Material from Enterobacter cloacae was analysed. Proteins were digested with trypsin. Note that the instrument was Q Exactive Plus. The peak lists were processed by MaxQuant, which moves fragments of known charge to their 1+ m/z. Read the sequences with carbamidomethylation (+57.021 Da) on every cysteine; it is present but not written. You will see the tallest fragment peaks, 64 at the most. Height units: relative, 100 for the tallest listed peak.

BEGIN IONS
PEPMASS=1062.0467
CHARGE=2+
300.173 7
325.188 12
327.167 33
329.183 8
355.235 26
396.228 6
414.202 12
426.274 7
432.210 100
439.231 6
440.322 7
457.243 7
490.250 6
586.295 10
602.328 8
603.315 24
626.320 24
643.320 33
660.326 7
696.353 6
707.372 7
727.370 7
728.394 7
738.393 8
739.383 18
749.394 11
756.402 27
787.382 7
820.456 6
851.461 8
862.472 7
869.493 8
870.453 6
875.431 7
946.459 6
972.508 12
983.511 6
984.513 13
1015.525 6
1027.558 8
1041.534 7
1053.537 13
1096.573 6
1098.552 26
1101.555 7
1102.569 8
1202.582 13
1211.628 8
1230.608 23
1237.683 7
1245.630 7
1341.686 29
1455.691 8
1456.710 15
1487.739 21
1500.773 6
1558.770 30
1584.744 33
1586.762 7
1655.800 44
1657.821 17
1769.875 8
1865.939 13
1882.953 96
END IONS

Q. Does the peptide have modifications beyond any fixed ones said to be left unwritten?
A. No modifications to list.

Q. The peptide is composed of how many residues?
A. Residues: 19.

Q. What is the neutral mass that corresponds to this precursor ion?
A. Computed: 2122.079 Da. Method: (m/z − 1.00728) × 2.

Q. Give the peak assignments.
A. 707.372 -> y6, 820.456 -> y7 +L, 983.511 -> y8 +Y, 1098.552 -> y9 +D, 1211.628 -> y10 +I, 1455.691 -> y12 +DE, 1584.744 -> y13 +E, 1655.800 -> y14 +A, 355.235 -> b4, 1053.537 -> prec-NH3++

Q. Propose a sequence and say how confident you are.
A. LGLALAEDEIDYLQDAFVK
Confidence: 0.99

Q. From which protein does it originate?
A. Phosphoribosylformylglycinamidine synthase (purL, A0AAW6NS04), residues 178 to 196; number of other genes with the same peptide: 1.

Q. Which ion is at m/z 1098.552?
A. m/z 1098.552 is assigned as y9, that is, the last 9 residues (DYLQDAFVK), charge 1+.

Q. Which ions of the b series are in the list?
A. b4.

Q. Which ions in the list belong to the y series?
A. y6, y7, y8, y9, y10, y12, y13 and y14.